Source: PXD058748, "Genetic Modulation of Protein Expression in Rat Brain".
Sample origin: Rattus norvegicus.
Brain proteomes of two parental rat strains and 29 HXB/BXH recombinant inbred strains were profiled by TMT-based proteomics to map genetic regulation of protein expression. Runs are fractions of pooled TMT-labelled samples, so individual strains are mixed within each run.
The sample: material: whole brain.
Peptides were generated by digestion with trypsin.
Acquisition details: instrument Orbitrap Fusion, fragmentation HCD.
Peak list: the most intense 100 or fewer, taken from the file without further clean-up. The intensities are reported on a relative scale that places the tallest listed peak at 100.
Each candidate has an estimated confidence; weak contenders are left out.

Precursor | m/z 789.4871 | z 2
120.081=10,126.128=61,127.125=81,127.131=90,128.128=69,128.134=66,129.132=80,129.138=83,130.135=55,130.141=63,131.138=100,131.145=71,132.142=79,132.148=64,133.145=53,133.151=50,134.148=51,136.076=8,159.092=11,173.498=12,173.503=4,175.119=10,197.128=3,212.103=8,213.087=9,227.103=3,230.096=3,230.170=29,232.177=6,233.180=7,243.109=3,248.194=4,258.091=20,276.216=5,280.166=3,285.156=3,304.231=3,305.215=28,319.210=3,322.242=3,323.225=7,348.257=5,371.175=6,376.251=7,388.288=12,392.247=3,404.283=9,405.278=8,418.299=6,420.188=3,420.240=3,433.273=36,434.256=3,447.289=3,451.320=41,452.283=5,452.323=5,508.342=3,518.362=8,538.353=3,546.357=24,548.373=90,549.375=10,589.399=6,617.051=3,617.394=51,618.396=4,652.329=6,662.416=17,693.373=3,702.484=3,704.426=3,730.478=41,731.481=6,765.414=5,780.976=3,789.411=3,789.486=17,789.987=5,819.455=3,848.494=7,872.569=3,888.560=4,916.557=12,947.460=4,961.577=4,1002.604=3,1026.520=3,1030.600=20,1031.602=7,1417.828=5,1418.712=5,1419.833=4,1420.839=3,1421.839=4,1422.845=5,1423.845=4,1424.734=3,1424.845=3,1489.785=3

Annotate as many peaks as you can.
451.320,y1+ +K[+304.2071]
548.373,y2+ +P
662.416,y3+ +N
848.494,y4+ +W
961.577,y5+ +L
433.273,b1+ +[+304.2071]-Q
546.357,b2+ +L
617.394,b3+ +A
730.478,b4+ +L
916.557,b5+ +W
1030.600,b6+ +N
405.278,a1+
518.362,a2+
589.399,a3+
702.484,a4+
888.560,a5+
1002.604,a6+
780.976,precursor-NH3++
789.486,precursor++
212.103,int(NP)
159.092,W immonium
305.215,intact tag
126.128,tag reporter
127.125,tag reporter
127.131,tag reporter
128.128,tag reporter
128.134,tag reporter
129.132,tag reporter
129.138,tag reporter
130.135,tag reporter
130.141,tag reporter
131.138,tag reporter
131.145,tag reporter
132.142,tag reporter
132.148,tag reporter
133.145,tag reporter
133.151,tag reporter
134.148,tag reporter
452.323,y1+ iso1
549.375,y2+ iso1
618.396,b3+ iso1
731.481,b4+ iso1
789.987,precursor++ iso1
1031.602,b6+ iso1

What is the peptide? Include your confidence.
[+304.2071]-QLALWNPK[+304.2071] (confidence 0.99)

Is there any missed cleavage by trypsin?
No missed sites.

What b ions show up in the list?
b1, b2, b3, b4, b5 and b6.

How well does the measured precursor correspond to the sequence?
theoretical_mz=789.4866; error=+0.6 ppm.

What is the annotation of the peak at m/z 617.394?
The peak at m/z 617.394 belongs to b3+, i.e. the first 3 residues (QLA), charge 1+.